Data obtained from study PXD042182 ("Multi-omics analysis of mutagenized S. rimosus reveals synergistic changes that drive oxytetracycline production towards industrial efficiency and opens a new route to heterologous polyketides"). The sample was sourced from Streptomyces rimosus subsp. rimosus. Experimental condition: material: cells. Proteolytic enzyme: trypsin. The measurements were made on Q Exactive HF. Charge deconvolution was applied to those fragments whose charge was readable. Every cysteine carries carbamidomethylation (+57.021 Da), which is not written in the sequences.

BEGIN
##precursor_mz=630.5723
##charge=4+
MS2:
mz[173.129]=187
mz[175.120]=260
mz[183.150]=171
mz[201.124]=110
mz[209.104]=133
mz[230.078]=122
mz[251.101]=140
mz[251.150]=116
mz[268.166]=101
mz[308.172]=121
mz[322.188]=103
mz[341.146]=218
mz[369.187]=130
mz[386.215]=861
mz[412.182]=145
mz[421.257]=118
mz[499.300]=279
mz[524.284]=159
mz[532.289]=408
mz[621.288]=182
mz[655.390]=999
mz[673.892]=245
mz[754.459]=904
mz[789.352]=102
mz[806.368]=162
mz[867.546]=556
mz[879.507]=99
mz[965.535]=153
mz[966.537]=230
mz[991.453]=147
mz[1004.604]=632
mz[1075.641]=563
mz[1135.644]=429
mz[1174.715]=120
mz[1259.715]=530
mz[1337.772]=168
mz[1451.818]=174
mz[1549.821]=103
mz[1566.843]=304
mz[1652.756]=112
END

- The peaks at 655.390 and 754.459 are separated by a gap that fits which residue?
  The peaks are 99.069 apart, matching valine (V) with residue mass 99.068.

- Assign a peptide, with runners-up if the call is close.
  VKDYDQGFDNYVAHLVGVLPNR
Confidence: 0.99

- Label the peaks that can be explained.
  655.390 y6; 754.459 y7; 386.215 y3; 1004.604 y9; 1075.641 y10; 867.546 y8; 1566.843 y14; 499.300 y4; 175.120 y1; 621.288 b5; 1451.818 y13; 1337.772 y12; 806.368 b7; 209.104 internal AH; 369.187 y3-NH3; 230.078 internal DN; 308.172 internal VAH; 1174.715 y11; 421.257 internal VAHL; 251.150 internal HL; 322.188 internal AHL; 1549.821 y14-NH3

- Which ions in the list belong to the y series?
  y1, y3, y4, y6, y7, y8, y9, y10, y11, y12, y13 and y14.